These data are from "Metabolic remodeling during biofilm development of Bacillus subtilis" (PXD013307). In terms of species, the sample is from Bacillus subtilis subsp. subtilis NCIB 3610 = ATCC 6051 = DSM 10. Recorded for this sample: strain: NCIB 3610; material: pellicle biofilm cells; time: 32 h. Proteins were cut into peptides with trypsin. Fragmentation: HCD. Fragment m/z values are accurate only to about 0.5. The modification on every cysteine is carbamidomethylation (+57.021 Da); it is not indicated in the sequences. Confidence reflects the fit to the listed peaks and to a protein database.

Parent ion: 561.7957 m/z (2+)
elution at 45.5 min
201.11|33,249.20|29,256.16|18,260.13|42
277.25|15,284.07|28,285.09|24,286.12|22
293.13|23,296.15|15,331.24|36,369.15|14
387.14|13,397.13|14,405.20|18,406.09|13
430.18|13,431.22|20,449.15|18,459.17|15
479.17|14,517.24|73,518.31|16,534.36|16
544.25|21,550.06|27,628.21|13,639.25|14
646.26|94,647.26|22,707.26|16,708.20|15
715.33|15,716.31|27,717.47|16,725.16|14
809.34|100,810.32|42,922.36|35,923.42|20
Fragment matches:
| m/z | ion |
|---|---|
| 201.11 | b2 |
| 260.13 | y2 |
| 296.15 | b3-H2O |
| 331.24 | y3 |
| 405.20 | y6^2 |
| 449.15 | a4 |
| 459.17 | b4-H2O |
| 517.24 | y4 |
| 518.31 | y4 13C |
| 646.26 | y5 |
| 647.26 | y5 13C |
| 809.34 | y6 |
| 810.32 | y6 13C |
| 922.36 | y7 |
| 923.42 | y7 13C |
What it could be: {"EALYEWALK": "99%"}
Molecular formula: C54H79N11O15 | Share of listed intensity explained: 56% | Bond coverage: 6 of 8 | Protein's organism: Bacillus subtilis